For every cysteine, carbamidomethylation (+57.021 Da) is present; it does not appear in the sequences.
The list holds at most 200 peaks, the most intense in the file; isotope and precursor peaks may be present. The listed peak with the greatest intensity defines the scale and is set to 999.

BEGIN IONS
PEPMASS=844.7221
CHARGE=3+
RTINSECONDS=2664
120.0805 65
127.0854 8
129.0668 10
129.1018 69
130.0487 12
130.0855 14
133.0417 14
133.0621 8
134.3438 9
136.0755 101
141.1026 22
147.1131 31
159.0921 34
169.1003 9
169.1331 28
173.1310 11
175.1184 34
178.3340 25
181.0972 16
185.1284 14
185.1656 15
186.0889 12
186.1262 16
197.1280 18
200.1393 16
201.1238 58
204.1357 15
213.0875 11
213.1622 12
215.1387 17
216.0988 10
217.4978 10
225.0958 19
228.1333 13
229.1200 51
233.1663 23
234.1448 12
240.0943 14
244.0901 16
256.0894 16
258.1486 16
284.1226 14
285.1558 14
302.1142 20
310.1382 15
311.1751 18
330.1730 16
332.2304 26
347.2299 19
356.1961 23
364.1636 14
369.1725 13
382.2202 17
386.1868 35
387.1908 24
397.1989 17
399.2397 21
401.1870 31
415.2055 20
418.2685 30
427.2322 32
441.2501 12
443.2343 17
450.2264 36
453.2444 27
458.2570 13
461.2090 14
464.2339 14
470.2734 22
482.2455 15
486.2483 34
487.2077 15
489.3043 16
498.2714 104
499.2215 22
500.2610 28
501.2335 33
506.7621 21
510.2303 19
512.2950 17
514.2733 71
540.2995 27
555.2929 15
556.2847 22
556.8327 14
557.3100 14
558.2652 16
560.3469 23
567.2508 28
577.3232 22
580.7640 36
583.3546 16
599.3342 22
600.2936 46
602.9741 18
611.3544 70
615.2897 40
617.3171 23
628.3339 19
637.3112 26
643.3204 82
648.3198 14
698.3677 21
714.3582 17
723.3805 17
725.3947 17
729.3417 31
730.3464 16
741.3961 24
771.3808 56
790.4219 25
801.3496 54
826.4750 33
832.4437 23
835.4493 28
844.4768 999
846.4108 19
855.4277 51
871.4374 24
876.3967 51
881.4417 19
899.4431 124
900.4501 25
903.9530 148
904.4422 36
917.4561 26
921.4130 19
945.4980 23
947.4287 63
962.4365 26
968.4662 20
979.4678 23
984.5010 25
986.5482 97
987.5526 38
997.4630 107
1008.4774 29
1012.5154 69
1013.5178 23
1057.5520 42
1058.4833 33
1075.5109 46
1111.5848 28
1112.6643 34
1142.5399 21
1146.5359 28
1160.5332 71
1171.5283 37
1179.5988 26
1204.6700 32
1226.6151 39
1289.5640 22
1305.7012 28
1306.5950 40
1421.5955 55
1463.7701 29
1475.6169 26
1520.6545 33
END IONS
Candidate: M(ox)LS(-h2o)LAEQQLVDCAQAFNNHGCK
Match confidence: 25%
Also possible: M(ox)LSLAE(-h2o)QQLVDCAQAFNNHGCK, probability 10%
Ion assignments, taking the likeliest candidate:
- imm F, 120.0805
- y1-NH3+, 130.0855
- y1+, 147.1131
- y3+, 364.1636
- b4+, 443.2343
- y4+, 501.2335
- b5+, 514.2733
- b6+, 643.3204
- b7+, 771.3808
- y7+, 876.3967
- b8-H2O+, 881.4417
- b8+, 899.4431
- b8+ 13C, 900.4501
- y8+, 947.4287
- b9+, 1012.5154
- b9+ 13C, 1013.5178
- b10+, 1111.5848
- y10+, 1146.5359
- b11+, 1226.6151
- y12+, 1421.5955
- y13+, 1520.6545

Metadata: The sample material stems from Mus musculus. The peptides come from proteins digested with trypsin. Instrument used: Orbitrap Fusion Lumos. Fragmentation used: HCD.